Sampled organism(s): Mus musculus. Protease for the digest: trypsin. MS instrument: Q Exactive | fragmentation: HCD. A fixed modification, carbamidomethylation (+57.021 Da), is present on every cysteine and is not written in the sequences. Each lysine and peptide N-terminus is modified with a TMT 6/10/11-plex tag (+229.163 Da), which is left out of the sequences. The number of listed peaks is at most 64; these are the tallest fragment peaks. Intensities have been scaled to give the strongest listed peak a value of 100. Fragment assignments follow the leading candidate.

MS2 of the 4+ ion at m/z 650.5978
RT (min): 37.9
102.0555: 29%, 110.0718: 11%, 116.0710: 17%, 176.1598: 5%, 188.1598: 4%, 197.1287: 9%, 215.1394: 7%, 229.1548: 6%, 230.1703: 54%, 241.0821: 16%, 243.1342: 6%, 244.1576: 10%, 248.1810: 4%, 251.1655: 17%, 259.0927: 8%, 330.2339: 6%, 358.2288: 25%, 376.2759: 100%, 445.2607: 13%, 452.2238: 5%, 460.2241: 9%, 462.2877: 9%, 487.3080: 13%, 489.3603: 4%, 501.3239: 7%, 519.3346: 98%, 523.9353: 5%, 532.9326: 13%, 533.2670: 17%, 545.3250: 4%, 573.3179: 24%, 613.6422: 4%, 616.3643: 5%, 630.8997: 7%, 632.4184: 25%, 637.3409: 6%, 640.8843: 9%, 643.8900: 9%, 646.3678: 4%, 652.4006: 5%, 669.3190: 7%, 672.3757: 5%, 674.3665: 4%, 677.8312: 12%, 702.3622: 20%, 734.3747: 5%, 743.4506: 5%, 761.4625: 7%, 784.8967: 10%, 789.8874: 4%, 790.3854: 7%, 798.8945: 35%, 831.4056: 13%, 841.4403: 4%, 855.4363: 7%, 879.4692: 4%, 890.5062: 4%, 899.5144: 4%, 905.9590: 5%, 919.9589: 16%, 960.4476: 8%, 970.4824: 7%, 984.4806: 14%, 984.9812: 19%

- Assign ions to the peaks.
  376.2759 -> y1, 519.3346 -> y2, 632.4184 -> y3, 761.4625 -> y4, 890.5062 -> y5, 358.2288 -> b1, 445.2607 -> b2, 573.3179 -> b3, 702.3622 -> b4, 831.4056 -> b5, 960.4476 -> b6, 677.8312 -> b9^2, 452.2238 -> b9^3, 734.3747 -> b10^2, 798.8945 -> b11^2, 532.9326 -> b11^3, 855.4363 -> b12^2, 919.9589 -> b13^2, 613.6422 -> b13^3, 984.4806 -> b14^2, 501.3239 -> y2-H2O, 251.1655 -> y2-H2O^2, 743.4506 -> y4-H2O, 669.3190 -> b9-NH3^2, 789.8874 -> b11-H2O^2, 790.3854 -> b11-NH3^2, 330.2339 -> a1, 545.3250 -> a3, 674.3665 -> a4, 215.1394 -> int LE-CO, 241.0821 -> int EE-H2O, 243.1342 -> int LE, 259.0927 -> int EE, 102.0555 -> imm(E), 110.0718 -> imm(H), 230.1703 -> tag ion, 533.2670 -> b11^3 isotope, 984.9812 -> b14^2 isotope

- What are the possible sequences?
  1) QSQEEETHRLEIEELE[Methyl]K 0.90

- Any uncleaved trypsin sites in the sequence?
  1 left uncut: after R9.

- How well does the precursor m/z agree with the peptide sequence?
  Referenced to the computed m/z of 650.5958, the error is +3.0 ppm.